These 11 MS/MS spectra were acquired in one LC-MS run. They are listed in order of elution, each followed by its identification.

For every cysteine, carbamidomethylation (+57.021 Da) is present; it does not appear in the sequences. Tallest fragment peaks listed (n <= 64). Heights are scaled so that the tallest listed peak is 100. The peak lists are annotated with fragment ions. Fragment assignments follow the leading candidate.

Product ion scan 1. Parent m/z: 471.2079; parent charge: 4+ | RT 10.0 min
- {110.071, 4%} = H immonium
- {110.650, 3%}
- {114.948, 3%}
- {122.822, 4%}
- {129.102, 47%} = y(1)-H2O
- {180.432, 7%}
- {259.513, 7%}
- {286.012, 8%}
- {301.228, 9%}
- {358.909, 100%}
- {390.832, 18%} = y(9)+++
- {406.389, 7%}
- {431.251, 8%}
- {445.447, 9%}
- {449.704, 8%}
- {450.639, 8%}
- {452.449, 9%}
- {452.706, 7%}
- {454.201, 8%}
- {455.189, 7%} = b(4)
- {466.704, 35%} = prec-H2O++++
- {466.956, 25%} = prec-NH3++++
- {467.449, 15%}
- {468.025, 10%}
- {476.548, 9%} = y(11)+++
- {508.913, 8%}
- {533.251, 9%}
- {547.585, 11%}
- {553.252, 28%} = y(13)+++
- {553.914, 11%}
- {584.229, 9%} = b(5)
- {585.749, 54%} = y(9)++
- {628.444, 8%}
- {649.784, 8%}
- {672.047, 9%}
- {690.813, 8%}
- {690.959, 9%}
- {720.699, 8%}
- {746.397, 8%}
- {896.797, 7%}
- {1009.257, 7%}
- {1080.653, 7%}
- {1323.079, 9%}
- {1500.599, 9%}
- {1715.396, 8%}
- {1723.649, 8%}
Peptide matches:
#1 SHTEEKPYKCEECGK, probability 90%
Chemical formula: C77H120N22O29S2
Residues the ladder does not order: S1-H2, T3-E4, P7-K15

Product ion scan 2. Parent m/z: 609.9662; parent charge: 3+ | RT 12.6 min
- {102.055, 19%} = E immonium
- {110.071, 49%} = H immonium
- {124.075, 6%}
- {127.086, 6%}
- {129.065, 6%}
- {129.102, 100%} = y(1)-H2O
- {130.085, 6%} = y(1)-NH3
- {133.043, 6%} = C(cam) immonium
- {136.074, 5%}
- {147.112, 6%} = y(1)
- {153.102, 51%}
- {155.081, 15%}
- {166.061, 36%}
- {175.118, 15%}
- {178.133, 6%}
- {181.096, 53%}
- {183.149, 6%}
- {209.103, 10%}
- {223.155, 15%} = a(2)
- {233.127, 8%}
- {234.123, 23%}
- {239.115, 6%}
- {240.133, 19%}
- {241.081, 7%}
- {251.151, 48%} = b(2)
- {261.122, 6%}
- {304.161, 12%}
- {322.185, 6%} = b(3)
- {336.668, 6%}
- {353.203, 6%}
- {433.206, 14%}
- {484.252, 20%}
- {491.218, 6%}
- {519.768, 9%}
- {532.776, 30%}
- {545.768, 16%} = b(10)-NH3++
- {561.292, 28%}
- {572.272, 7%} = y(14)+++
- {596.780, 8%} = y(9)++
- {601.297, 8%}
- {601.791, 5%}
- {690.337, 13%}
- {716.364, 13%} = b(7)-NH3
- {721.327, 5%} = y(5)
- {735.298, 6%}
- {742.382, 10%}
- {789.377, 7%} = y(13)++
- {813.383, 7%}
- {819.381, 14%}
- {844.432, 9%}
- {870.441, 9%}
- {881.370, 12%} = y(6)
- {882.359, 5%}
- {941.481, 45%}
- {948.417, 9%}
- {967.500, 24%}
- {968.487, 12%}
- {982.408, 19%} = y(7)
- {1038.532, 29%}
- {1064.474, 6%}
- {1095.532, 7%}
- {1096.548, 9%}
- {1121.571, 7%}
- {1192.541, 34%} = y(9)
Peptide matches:
#1 IHAGEKPITCEECRK, probability 99%
Chemical formula: C75H126N24O25S2
Residues the ladder does not order: G4-K6, P7-I8, E11-R14

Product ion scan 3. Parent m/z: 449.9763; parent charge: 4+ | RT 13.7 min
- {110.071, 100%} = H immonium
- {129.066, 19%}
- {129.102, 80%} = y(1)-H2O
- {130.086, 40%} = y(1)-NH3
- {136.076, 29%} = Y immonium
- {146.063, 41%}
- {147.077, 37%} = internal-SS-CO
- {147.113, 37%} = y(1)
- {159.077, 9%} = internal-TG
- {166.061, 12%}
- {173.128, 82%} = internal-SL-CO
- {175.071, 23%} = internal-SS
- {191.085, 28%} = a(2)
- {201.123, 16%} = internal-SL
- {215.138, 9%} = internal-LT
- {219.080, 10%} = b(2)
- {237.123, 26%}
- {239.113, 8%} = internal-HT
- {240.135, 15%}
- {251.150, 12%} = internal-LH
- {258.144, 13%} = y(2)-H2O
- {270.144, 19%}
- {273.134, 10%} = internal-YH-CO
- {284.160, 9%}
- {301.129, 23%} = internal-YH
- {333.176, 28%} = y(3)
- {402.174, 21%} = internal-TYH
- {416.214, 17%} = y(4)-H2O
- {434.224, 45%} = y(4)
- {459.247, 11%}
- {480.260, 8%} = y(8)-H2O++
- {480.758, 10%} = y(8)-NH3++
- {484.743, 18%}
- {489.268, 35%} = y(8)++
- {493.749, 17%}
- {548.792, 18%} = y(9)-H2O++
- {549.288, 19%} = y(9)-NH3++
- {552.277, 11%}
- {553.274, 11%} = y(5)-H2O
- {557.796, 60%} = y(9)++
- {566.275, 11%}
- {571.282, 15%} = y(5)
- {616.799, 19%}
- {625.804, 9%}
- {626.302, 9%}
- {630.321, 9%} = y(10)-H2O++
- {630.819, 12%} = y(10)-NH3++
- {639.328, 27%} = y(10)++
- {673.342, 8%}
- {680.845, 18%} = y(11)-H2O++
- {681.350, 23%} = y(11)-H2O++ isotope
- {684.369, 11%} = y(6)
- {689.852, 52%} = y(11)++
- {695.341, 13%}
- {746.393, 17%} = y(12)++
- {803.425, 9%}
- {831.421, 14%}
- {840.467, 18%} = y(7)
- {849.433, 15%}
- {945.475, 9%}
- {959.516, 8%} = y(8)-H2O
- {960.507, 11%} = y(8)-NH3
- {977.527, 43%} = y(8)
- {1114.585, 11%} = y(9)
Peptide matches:
#1 MSSLTYHHRLHTGEK, probability 99%
Chemical formula: C77H121N25O23S
Residues the ladder does not order: M1-S2, G13-E14

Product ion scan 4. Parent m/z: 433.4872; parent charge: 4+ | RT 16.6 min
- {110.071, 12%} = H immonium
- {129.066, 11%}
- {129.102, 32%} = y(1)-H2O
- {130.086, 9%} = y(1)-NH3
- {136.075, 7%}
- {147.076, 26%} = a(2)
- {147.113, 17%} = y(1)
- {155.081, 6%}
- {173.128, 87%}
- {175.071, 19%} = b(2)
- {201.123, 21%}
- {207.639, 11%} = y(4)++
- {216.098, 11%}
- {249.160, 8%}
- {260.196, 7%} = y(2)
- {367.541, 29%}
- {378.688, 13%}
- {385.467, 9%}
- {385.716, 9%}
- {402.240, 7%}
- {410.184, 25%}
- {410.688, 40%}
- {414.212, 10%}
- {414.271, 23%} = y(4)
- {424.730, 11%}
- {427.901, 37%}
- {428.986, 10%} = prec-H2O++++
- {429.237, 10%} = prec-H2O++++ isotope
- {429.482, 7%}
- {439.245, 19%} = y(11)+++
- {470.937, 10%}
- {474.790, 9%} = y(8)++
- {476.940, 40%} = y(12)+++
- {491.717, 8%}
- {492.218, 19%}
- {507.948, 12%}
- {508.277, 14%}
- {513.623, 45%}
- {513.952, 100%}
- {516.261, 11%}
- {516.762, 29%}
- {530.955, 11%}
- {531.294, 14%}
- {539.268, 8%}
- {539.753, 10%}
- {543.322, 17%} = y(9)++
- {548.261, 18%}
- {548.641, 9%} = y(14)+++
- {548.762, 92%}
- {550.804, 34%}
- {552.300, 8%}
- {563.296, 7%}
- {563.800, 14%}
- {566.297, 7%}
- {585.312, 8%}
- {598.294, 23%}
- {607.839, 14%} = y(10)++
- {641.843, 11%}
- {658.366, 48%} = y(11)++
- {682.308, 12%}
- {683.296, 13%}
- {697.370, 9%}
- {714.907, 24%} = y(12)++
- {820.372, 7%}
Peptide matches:
#1 SSQLTEHQRIHPGIK, probability 99%
Chemical formula: C74H123N25O23
Residues the ladder does not order: Q8-H11, P12-G13

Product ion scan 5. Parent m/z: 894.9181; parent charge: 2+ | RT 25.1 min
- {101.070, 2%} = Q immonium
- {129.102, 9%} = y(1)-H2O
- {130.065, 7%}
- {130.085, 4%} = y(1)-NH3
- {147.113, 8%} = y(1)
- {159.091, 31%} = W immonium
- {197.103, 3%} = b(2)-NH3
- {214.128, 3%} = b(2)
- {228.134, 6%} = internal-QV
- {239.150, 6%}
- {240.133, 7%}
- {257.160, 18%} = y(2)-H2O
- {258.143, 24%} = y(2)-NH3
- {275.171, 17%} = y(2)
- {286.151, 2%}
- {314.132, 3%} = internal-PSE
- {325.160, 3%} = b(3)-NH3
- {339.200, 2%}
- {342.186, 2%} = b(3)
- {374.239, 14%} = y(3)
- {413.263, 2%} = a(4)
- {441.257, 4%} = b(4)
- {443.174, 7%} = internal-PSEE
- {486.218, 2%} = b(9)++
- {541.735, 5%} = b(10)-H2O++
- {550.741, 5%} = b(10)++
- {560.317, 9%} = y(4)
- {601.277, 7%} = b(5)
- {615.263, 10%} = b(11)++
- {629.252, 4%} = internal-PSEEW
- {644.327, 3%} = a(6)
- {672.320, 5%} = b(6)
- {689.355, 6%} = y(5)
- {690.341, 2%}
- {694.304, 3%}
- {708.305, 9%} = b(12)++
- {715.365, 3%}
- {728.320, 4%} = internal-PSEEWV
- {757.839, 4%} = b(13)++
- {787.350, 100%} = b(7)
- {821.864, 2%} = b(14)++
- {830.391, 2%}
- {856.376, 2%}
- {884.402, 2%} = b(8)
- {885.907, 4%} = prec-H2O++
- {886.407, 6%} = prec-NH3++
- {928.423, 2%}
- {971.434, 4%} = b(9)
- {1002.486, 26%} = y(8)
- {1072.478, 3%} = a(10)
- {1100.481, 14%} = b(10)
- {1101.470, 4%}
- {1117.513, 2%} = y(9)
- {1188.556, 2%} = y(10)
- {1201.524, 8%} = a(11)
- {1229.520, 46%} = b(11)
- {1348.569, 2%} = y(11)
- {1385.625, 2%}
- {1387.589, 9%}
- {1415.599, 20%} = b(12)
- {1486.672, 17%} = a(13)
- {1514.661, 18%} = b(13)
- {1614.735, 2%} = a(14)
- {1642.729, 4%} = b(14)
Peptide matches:
#1 GRQVCADPSEEWVQK, probability 99%
Chemical formula: C75H117N23O26S
Residues the ladder does not order: G1-R2

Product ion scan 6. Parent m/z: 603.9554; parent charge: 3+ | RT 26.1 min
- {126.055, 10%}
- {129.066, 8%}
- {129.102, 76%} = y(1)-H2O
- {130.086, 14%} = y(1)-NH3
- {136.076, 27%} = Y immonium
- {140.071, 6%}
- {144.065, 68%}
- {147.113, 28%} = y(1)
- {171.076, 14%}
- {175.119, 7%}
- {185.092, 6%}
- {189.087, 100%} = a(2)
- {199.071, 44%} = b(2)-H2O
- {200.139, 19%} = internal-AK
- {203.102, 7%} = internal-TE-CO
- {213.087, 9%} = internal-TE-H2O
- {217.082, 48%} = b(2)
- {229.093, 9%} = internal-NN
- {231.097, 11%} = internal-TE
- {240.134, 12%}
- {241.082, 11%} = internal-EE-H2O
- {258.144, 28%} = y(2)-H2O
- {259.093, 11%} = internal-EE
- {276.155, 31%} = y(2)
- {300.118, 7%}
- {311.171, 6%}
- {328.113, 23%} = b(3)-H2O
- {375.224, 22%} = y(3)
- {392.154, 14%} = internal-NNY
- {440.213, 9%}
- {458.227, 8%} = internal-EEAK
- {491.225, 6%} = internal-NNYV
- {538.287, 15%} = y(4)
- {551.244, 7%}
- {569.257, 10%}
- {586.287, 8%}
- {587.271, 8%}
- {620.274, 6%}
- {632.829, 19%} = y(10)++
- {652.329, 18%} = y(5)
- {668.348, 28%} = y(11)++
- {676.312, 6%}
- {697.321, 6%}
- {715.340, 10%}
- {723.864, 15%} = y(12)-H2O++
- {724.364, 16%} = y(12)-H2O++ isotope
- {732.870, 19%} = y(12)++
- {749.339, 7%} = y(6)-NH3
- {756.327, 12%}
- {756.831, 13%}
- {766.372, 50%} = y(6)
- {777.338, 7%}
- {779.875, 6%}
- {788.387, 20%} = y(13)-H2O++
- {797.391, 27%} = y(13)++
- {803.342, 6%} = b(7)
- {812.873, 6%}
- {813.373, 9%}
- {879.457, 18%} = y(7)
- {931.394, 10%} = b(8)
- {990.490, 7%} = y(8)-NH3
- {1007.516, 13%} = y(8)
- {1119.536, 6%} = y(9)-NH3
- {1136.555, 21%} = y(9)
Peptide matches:
#1 DTEEAKEQINNYVEK, probability 99%
Chemical formula: C76H120N20O31
Residues the ladder does not order: D1-T2

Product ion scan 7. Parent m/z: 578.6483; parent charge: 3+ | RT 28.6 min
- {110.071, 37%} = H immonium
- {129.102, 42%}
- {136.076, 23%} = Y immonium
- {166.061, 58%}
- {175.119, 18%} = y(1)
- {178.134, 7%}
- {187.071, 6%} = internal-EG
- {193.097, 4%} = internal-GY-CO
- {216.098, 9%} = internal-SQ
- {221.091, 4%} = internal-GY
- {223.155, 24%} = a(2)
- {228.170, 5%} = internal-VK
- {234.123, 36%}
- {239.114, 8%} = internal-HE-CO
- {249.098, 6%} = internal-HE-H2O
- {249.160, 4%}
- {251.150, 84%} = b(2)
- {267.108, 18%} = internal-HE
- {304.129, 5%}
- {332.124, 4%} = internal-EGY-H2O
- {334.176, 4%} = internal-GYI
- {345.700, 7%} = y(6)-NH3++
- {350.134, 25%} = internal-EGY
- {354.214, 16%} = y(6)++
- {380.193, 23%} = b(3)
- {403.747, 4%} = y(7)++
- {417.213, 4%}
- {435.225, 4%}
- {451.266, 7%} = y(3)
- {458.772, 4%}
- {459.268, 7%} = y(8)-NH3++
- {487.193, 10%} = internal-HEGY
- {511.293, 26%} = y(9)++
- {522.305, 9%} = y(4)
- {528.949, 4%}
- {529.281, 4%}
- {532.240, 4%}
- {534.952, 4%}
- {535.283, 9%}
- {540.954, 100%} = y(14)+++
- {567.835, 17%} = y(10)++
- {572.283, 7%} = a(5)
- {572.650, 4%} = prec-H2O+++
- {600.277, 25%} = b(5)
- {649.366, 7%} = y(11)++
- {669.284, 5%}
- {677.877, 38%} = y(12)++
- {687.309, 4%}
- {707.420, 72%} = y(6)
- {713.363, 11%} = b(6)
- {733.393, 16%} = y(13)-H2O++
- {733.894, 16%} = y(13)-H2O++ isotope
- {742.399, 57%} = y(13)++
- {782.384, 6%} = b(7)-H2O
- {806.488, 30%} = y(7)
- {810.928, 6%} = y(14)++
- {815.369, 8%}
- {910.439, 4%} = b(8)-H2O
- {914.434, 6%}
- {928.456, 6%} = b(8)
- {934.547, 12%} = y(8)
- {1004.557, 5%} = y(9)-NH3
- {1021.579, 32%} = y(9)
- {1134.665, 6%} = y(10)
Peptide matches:
#1 IHEGYISQVKGAYLR, probability 99%
Chemical formula: C79H124N22O22
Residues the ladder does not order: K10-G11, Y13-L14

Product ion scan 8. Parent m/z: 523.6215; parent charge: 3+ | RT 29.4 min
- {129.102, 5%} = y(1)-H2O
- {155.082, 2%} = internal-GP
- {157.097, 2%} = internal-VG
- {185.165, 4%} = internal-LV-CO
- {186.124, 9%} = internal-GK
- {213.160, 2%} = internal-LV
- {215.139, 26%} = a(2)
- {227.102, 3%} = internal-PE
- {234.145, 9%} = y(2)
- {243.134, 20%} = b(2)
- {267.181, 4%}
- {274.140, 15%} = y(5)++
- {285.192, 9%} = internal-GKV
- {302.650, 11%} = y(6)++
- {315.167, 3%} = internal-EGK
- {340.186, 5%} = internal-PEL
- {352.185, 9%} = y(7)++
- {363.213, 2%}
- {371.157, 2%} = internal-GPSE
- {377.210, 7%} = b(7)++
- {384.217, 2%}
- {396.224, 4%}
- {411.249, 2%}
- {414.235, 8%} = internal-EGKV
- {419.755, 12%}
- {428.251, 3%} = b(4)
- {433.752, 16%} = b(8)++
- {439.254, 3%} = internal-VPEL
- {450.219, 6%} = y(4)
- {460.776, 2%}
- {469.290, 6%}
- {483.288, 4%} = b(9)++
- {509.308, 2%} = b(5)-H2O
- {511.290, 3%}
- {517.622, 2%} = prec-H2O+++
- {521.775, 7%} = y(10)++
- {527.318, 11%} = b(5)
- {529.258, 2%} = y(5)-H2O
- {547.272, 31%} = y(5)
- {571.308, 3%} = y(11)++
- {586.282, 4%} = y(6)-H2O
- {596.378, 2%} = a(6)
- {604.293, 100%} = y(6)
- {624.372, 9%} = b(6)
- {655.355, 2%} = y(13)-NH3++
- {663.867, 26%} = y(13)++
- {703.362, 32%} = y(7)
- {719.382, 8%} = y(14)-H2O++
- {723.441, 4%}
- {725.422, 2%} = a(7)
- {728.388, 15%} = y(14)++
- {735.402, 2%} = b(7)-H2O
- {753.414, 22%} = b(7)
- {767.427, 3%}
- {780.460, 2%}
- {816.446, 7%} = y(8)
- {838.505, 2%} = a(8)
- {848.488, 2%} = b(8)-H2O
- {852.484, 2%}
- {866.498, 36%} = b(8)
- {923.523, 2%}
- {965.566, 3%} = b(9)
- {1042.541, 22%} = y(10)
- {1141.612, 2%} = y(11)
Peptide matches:
#1 LEGKVPELVGPSESK, probability 99%
Chemical formula: C69H117N17O24
Residues the ladder does not order: G3-K4, S12-E13, S14-K15

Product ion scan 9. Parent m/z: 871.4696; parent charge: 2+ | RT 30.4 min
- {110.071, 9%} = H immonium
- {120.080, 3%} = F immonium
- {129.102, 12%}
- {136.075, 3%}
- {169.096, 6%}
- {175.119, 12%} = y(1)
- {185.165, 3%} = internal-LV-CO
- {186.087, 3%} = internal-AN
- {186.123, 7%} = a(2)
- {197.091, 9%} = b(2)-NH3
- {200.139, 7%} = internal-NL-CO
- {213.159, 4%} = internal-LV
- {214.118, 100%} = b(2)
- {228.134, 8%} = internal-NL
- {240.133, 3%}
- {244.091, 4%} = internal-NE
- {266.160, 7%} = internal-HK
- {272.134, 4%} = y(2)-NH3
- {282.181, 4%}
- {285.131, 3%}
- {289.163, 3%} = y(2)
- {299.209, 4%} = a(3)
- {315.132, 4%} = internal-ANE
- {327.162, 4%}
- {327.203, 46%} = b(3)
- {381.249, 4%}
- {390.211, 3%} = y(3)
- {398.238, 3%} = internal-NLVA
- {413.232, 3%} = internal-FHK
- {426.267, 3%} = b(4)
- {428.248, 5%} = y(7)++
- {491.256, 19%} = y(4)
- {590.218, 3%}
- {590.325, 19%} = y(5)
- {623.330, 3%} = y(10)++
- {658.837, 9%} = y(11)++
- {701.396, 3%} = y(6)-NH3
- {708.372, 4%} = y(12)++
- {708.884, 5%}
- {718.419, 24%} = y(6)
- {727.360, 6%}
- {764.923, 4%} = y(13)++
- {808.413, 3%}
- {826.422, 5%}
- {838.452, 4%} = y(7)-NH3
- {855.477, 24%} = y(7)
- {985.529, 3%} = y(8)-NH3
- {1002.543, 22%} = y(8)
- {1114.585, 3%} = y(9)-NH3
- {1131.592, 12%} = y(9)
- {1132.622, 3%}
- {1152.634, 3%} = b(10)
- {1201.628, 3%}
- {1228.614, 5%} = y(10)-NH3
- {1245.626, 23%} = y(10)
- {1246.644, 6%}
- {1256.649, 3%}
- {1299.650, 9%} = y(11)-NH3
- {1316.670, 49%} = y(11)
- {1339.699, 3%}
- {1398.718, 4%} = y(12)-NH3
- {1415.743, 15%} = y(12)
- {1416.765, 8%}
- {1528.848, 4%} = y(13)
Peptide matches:
#1 VNLVANEFHKVTTNR, probability 99%
Chemical formula: C76H124N24O23
Residues the ladder does not order: V1-N2

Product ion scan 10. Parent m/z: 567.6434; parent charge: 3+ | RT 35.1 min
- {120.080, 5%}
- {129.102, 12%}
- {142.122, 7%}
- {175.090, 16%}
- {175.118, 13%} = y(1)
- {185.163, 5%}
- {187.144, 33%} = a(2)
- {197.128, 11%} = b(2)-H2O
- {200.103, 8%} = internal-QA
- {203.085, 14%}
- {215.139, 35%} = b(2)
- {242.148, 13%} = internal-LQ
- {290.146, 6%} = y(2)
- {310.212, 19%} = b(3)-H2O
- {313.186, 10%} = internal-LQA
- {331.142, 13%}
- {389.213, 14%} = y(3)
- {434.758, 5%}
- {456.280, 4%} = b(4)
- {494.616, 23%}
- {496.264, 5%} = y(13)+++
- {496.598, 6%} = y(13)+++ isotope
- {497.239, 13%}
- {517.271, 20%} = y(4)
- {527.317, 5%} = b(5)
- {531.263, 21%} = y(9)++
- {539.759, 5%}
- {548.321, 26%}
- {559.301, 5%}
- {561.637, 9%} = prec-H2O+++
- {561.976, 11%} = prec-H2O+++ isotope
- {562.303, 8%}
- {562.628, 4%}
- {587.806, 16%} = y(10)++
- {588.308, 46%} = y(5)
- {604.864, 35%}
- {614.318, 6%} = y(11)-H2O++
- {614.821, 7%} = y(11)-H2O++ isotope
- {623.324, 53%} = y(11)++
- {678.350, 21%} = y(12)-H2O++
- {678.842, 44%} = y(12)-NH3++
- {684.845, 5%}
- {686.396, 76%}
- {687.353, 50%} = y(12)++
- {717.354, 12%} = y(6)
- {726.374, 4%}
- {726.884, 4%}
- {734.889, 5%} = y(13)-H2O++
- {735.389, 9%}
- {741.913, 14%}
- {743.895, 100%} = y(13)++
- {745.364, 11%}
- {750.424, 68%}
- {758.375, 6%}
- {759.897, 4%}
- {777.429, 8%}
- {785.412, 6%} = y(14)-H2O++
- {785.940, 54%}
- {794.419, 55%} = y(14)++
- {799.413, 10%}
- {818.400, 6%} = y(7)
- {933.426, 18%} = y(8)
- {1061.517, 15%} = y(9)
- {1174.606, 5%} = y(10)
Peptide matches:
#1 LTLQAIKDTEAQVDR, probability 99%
Chemical formula: C72H125N21O26
Residues the ladder does not order: none

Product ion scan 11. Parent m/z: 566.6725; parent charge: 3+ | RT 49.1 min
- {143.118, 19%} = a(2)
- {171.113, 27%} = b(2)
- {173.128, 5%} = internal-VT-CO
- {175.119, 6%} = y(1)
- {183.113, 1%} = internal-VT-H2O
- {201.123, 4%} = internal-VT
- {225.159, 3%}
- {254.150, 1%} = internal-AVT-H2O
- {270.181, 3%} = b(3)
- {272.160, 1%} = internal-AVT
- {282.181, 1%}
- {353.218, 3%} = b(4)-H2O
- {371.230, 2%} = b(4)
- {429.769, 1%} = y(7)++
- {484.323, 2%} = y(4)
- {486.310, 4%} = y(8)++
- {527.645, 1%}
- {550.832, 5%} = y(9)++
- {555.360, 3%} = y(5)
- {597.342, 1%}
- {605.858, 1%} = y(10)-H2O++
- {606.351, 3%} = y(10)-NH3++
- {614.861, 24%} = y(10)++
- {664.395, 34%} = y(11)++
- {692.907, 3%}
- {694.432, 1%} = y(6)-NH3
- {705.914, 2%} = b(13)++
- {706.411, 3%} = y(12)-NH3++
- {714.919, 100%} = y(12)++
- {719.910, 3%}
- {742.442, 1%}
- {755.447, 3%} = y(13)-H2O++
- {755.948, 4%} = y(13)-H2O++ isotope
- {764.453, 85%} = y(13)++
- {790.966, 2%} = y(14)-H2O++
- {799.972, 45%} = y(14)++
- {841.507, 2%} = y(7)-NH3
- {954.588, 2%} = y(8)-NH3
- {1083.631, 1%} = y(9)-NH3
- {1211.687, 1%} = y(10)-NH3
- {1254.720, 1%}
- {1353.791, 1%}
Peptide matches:
#1 VAVTVQELFRAPVLR, probability 99%
Chemical formula: C78H132N22O20
Residues the ladder does not order: F9-R10, P12-V13

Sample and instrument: Sample conditions: run type: standard. Tandem mass spectra were obtained by HCD. Source: synthetic peptides.